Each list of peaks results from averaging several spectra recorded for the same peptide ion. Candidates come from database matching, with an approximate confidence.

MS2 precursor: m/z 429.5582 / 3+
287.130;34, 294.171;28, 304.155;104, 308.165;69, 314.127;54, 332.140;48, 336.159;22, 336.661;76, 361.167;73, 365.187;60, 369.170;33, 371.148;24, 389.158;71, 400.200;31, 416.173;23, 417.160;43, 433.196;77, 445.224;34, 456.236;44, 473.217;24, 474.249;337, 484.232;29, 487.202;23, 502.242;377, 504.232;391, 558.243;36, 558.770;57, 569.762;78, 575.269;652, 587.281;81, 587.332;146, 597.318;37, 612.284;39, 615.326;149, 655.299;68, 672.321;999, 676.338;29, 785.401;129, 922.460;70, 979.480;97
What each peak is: 304.155 = y2; 433.196 = y3; 504.232 = y4; 575.269 = y5; 672.321 = y6; 336.661 = y6^2+; 785.401 = y7; 922.460 = y8; 979.480 = y9; 558.770 = y10^2+; 587.281 = y11^2+; 308.165 = b3; 365.187 = b4; 502.242 = b5; 615.326 = b6; 287.130 = y2-NH3; 416.173 = y3-NH3; 487.202 = y4-NH3; 558.243 = y5-NH3; 655.299 = y6-NH3; 484.232 = b5-H2O; 597.318 = b6-H2O; 474.249 = a5; 587.332 = a6; 332.140 = internal-HGH; 369.170 = internal-PAAE; 389.158 = internal-GHGH; 445.224 = internal-HGHL
Suggested sequence: IGHGHLPAAEER, probability 99%
Modifications: none | Chemical formula: C55H87N19O17 | Calculated mass: 1285.6527 Da | Explained intensity: 90% | Stretches of unproven order: E11-R12

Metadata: Derived from Zea mays. The technique used to fragment the peptides was CID.